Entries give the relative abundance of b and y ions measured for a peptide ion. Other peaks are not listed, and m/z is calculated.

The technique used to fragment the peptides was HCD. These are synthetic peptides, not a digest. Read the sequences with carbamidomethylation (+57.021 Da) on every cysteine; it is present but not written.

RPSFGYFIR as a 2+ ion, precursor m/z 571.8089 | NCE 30
175.119 82 y1+
254.161 3 b2+
288.203 3 y2+
354.677 1 b6++
428.211 5 b7++
484.753 2 b8++
488.262 1 b4+
493.758 22 y8++
545.283 9 b5+
598.335 2 y4+
655.356 6 y5+
708.346 31 b6+
802.425 9 y6+
855.415 46 b7+
889.457 17 y7+
968.499 42 b8+
986.509 100 y8+

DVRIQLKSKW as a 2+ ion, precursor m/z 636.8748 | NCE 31
205.097 4 y1+
333.192 16 y2+
371.204 4 b3+
420.224 15 y3+
470.782 12 b8++
484.288 1 b4+
529.827 3 y8++
534.830 100 b9++
548.319 5 y4+
579.361 57 y9++
612.346 9 b5+
661.403 3 y5+
725.430 14 b6+
853.525 42 b7+
940.557 14 b8+
1068.652 3 b9+

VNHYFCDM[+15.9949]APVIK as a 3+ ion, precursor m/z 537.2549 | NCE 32
147.113 49 y1+
214.119 5 b2+
228.663 14 y4++
260.197 48 y2+
331.158 3 b5++
337.699 3 y6++
351.178 43 b3+
359.265 9 y3+
411.174 3 b6++
456.318 100 y4+
468.687 25 b7++
475.228 8 y8++
514.241 34 b4+
527.355 62 y5+
542.205 10 b8++
577.723 6 b9++
626.250 5 b10++
661.309 39 b5+
674.391 25 y6+
698.823 4 y11++
755.844 5 y12++
789.417 32 y7+
821.340 7 b6+
936.367 31 b7+
949.448 9 y8+
1083.402 6 b8+
1096.517 3 y9+
1154.439 12 b9+
1259.580 2 y10+
1350.561 3 b11+

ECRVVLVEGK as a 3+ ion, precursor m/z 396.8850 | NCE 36
147.113 51 y1+
204.134 100 y2+
333.177 43 y3+
379.205 4 b6++
432.245 50 y4+
446.182 50 b3+
521.771 19 b9++
545.250 16 b4+
545.329 28 y5+
644.318 21 b5+
757.403 16 b6+

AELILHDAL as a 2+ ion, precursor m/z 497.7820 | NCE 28
132.102 16 y1+
201.087 100 b2+
203.139 2 y2+
314.171 30 b3+
341.200 2 y6++
396.716 3 b7++
397.742 9 y7++
427.255 5 b4+
432.235 1 b8++
455.225 44 y4+
462.263 1 y8++
540.339 1 b5+
568.309 54 y5+
677.398 2 b6+
681.393 47 y6+
792.425 9 b7+
794.477 78 y7+
863.462 16 b8+
923.520 5 y8+

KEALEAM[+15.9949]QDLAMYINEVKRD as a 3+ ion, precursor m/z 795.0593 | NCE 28
290.146 14 y2+
418.241 14 y3+
437.243 14 y7++
442.266 29 b4+
516.737 29 b9++
517.309 14 y4+
518.775 29 y8++
571.309 29 b5+
584.295 14 y9++
608.798 29 b11++
642.346 29 b6+
674.318 29 b12++
755.849 14 b13++
760.395 71 y6+
789.381 100 b7+
871.416 29 y14++
873.479 57 y7+
906.935 29 y15++
971.456 29 y16++
1027.998 14 y17++
1032.467 14 b9+
1036.542 43 y8+
1063.516 43 y18++
1128.038 43 y19++
1167.583 14 y9+

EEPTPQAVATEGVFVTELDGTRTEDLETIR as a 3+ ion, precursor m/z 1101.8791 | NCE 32
175.119 16 y1+
259.092 13 b2+
288.203 3 y2+
389.251 10 y3+
457.193 5 b4+
631.377 31 y5+
645.836 33 y11++
746.404 5 y6+
759.892 5 y13++
824.413 3 y14++
852.410 5 b8+
874.937 7 y15++
875.447 5 y7+
924.471 3 y16++
976.495 2 y8+
998.005 13 y17++
1047.539 6 y18++
1076.050 38 y19++
1132.596 2 y9+
1140.571 23 y20++
1191.095 53 y21++
1226.614 100 y22++
1276.148 51 y23++
1290.665 15 y11+
1311.667 53 y24++
1375.696 10 y25++
1424.222 57 y26++
1474.746 5 y27++
1523.272 5 y28++

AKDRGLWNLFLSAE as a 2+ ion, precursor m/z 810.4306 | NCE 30
148.060 38 y1+
200.139 10 b2+
219.098 37 y2+
306.130 24 y3+
419.214 23 y4+
471.251 26 b8++
527.793 75 b9++
528.289 25 b5+
566.282 13 y5+
601.327 100 b10++
641.373 14 b6+
657.870 53 b11++
701.385 32 b12++
736.904 13 b13++
827.452 19 b7+
941.495 16 b8+
1054.579 42 b9+
1201.648 60 b10+
1314.732 35 b11+
1401.764 8 b12+

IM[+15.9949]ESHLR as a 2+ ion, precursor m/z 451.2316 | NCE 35
175.119 49 y1+
256.651 3 y4++
261.127 10 b2+
288.203 15 y2+
394.690 25 y6++
425.262 16 y3+
512.294 50 y4+
641.337 100 y5+
788.372 28 y6+

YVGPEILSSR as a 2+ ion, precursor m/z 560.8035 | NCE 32
175.119 18 y1+
262.151 3 y2+
263.139 9 b2+
320.160 3 b3+
349.183 10 y3+
401.227 11 y7++
429.738 4 y8++
462.267 19 y4+
575.351 15 y5+
704.394 10 y6+
801.446 11 y7+
858.468 100 y8+
859.456 33 b8+
957.536 8 y9+

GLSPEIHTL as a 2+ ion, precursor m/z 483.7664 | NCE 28
132.102 5 y1+
171.113 64 b2+
233.150 9 y2+
258.145 30 b3+
355.198 100 b4+
370.208 29 y3+
398.714 55 y7++
418.219 2 b8++
483.293 17 y4+
612.335 22 y5+
709.388 89 y6+
796.420 52 y7+

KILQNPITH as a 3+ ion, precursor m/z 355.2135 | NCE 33
129.066 2 y2++
156.077 100 y1+
234.134 20 y4++
242.186 10 b2+
257.124 52 y2+
355.270 17 b3+
370.208 17 y3+
467.261 29 y4+
468.269 6 y8++
483.329 3 b4+
597.372 1 b5+

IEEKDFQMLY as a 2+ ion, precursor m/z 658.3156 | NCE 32
182.081 87 y1+
243.134 37 b2+
295.165 44 y2+
372.177 10 b3+
445.716 27 b7++
537.252 4 y8++
615.298 20 b5+
762.367 21 b6+
890.425 100 b7+
944.455 6 y7+
1021.466 82 b8+
1073.497 11 y8+
1134.550 11 b9+